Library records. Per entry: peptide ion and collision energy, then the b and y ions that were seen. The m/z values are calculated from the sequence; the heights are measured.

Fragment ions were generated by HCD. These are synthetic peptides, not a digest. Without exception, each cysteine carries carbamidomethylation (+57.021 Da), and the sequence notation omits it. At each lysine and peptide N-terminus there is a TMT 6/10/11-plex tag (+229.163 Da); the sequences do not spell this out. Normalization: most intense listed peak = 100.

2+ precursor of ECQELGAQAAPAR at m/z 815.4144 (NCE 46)
175.119 93 y1
246.156 5 y2
343.209 42 y3
359.213 55 b1
414.246 24 y4
485.283 15 y5
519.243 37 b2
556.296 6 y11++
613.342 4 y6
647.302 45 b3
684.379 7 y7
741.400 15 y8
776.345 100 b4
854.484 19 y9
889.429 29 b5
946.450 50 b6
983.527 6 y10
1017.487 25 b7
1111.585 4 y11
1145.546 11 b8
1216.583 2 b9
1271.616 7 y12

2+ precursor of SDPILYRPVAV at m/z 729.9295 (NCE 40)
118.086 1 y1
189.123 3 y2
317.202 14 b1
385.245 9 y4
432.229 100 b2
529.282 11 b3
537.811 7 b7++
541.346 3 y5
635.871 2 b9++
642.366 29 b4
671.390 2 b10++
704.409 3 y6
755.450 22 b5
817.493 4 y7
918.513 5 b6
930.577 3 y8
1027.630 55 y9
1142.657 1 y10

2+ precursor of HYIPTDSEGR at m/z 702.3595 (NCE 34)
175.119 18 y1
232.140 53 y2
367.229 70 b1
448.215 100 y4
530.292 61 b2
586.793 7 b8++
643.377 90 b3
761.342 87 y7
874.427 29 y8
956.504 38 b6
1037.490 73 y9
1172.578 12 b8

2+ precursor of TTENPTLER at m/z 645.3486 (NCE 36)
175.119 100 y1
304.162 10 y2
331.218 24 b1
417.246 3 y3
432.266 10 b2
518.293 2 y4
561.308 31 b3
615.346 22 y5
675.351 78 b4
729.389 22 y6
772.404 5 b5
858.432 8 y7
873.452 26 b6
959.479 25 y8
986.536 14 b7
1115.578 28 b8

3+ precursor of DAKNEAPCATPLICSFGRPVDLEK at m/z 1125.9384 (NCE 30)
345.197 20 b1
376.276 44 y1
416.234 8 b2
505.318 12 y2
508.792 12 b5++
544.311 20 b6++
618.402 100 y3
645.374 8 y9++
672.853 8 b8++
688.890 8 y10++
708.371 20 b9++
733.429 8 y4
758.895 36 b10++
768.906 8 y11++
825.448 8 y12++
863.964 16 b12++
887.535 12 b4
920.506 8 b13++
929.551 36 y6
930.516 48 y14++
1000.521 8 b14++
1016.578 40 b5
1087.615 44 b6
1096.574 4 y17++
1142.673 4 y8
1145.100 56 y18++
1146.082 20 b17++
1180.619 28 y19++
1224.132 20 b18++
1245.140 8 y20++
1302.162 12 y21++
1379.706 60 b21++
1500.770 8 b23++
1516.783 16 b10
1536.804 8 y11
1860.025 8 y14

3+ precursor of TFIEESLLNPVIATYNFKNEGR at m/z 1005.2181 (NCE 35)
175.119 8 y1
232.140 24 y2
331.218 26 b1
361.183 4 y3
416.746 3 y5++
475.226 8 y4
478.286 35 b2
490.280 4 y6++
547.301 3 y7++
591.370 40 b3
628.833 8 y8++
679.357 12 y9++
714.875 18 y10++
720.413 43 b4
771.417 22 y11++
820.952 3 y12++
832.484 10 y5
849.456 47 b5
869.478 67 y13++
926.499 21 y14++
936.488 100 b6
979.552 11 y6
983.041 12 y15++
1039.583 6 y16++
1049.572 90 b7
1083.099 6 y17++
1093.595 21 y7
1147.621 8 y18++
1162.656 62 b8
1212.142 11 y19++
1256.658 25 y8
1268.684 6 y20++
1276.699 73 b9
1342.218 3 y21++
1357.706 42 y9
1391.757 3 b20++
1420.268 8 b21++
1428.743 84 y10
1472.820 5 b11
1541.827 43 y11
1585.904 3 b12
1640.896 9 y12
1737.948 33 y13
1851.991 10 y14

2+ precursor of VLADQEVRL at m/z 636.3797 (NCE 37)
132.102 2 y1
288.203 5 y2
329.239 51 b1
387.271 69 y3
442.323 28 b2
513.360 18 b3
516.314 3 y4
570.832 22 b8++
628.387 100 b4
644.373 80 y5
756.445 27 b5
759.400 7 y6
830.437 26 y7
885.488 66 b6
943.521 35 y8
984.556 9 b7

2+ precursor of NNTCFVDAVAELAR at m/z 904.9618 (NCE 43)
175.119 89 y1
246.156 13 y2
344.213 55 b1
359.240 45 y3
458.256 30 b2
488.283 7 y4
559.320 33 y5
658.388 7 y6
719.334 42 b4
729.425 100 y7
844.452 9 y8
866.403 32 b5
943.521 5 y9
965.471 8 b6
1080.498 32 b7
1090.589 8 y10
1151.535 16 b8
1250.620 10 y11
1351.667 3 y12

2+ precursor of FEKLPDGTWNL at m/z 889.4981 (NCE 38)
246.145 5 y2
377.239 10 b1
432.224 1 y3
506.281 12 b2
537.342 3 b5++
594.855 100 b6++
623.366 14 b7++
673.890 29 b8++
766.929 10 b9++
802.373 5 y7
823.951 17 b10++
863.539 13 b3
976.623 10 b4
1188.703 5 b6
1245.724 2 b7
1346.772 3 b8

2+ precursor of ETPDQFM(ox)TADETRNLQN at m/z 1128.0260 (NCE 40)
261.119 4 y2
359.213 100 b1
460.260 61 b2
644.347 14 y5
672.340 73 b4
745.395 20 y6
800.399 31 b5
874.438 24 y7
947.467 13 b6
989.465 3 y8
1060.502 17 y9
1161.549 5 y10

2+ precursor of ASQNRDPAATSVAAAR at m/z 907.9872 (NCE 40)
175.119 50 y1
246.156 5 y2
301.207 17 b1
317.193 5 y3
388.230 13 y4
487.299 3 y5
516.298 9 b3
535.283 2 b8++
570.802 3 b9++
574.331 6 y6
621.325 6 b10++
630.341 9 b4
650.342 2 y13++
664.841 24 b11++
675.378 3 y7
714.376 13 b12++
746.416 3 y8
749.894 16 b13++
785.413 6 b14++
786.442 8 b5
817.453 2 y9
820.931 2 b15++
901.469 31 b6
914.505 100 y10
1029.532 5 y11
1241.644 2 b10
1328.676 3 b11